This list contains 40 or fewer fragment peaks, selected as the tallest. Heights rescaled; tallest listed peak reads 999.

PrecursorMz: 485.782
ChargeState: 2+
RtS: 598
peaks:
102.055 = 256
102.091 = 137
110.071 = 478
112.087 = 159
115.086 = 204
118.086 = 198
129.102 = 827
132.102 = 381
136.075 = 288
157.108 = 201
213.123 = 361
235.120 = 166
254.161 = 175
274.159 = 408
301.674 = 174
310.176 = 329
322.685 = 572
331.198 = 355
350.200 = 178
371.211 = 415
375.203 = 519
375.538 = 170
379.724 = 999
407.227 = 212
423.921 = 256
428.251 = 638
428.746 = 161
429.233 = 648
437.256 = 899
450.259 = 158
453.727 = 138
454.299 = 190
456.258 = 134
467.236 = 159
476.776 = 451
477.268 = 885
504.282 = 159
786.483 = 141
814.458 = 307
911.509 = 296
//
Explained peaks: 112.087 -> imm. R-NH3; 213.123 -> y2; 254.161 -> b2; 274.159 -> b5-NH3++; 310.176 -> y3; 322.685 -> b6-NH3++; 331.198 -> b6++; 371.211 -> b7-NH3++; 379.724 -> b7++; 407.227 -> y4; 428.251 -> b8++; 450.259 -> b4-NH3; 476.776 -> precursor-H2O++; 477.268 -> precursor-NH3++; 504.282 -> y5; 814.458 -> y8
Leading candidate: RPRGPPPPP
ID confidence: 0.75
Not ruled out: RRGPPPPPP, probability 0.15; PRRGPPPPP, probability 0.05
The evidence is split between these peptides.

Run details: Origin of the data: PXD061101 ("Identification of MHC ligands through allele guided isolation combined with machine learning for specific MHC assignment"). Derived from Homo sapiens. Experimental condition: strain: LP-1; material: cell line MHC class I immunopeptides; extract: 20% acetonitrile C18 elution. The samples were not digested with a protease. Instrument = Q Exactive; fragmentation = HCD.